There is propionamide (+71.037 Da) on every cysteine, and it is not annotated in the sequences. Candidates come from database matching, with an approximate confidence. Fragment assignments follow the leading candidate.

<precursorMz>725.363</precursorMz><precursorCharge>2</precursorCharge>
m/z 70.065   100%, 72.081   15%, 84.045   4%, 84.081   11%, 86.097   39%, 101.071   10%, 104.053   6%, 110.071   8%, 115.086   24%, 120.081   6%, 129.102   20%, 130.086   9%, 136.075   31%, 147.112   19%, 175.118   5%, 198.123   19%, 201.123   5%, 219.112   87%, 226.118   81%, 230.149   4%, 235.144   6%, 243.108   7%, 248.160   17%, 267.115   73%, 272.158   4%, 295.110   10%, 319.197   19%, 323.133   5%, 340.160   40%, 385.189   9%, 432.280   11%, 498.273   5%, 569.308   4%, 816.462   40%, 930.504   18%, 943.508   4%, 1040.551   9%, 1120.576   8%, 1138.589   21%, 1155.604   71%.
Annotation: 147.112 -> y(1), 248.160 -> y(2), 319.197 -> y(3), 432.280 -> y(4), 816.462 -> y(7), 930.504 -> y(8), 295.110 -> b(2), 129.102 -> y(1)-H2O, 130.086 -> y(1)-NH3, 230.149 -> y(2)-H2O, 1040.551 -> y(9)-H2O, 1138.589 -> y(10)-NH3, 569.308 -> y(10)-H2O 2+, 267.115 -> a(2), 198.123 -> internal PQ-CO, 226.118 -> internal PQ, 243.108 -> internal QN, 340.160 -> internal PQN, 385.189 -> internal PCI, 498.273 -> internal PCII, 70.065 -> Imm-P, 84.045 -> Imm-Q-NH3, 84.081 -> Imm-K-NH3, 86.097 -> Imm-L/I, 101.071 -> Imm-Q, 104.053 -> Imm-M, 136.075 -> Imm-Y
Candidates:
1. YMPQNPCIIATK - 99%
Monoisotopic mass: 1448.7156 Da; Share of listed intensity explained: 72%; Backbone bonds with an ion: 7 of 11; Order not shown by the fragments: Y1-M2, P3-Q4, P6-I8

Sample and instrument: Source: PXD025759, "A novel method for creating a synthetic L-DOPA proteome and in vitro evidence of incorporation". The sample was sourced from Homo sapiens. Sample conditions: strain: SH-SY5Y; material: cell lysate tryptic digest (pooled, untreated cells); treatment: none (unconverted control digest); dose: none. Digestion enzyme: trypsin. Data acquired on Q Exactive.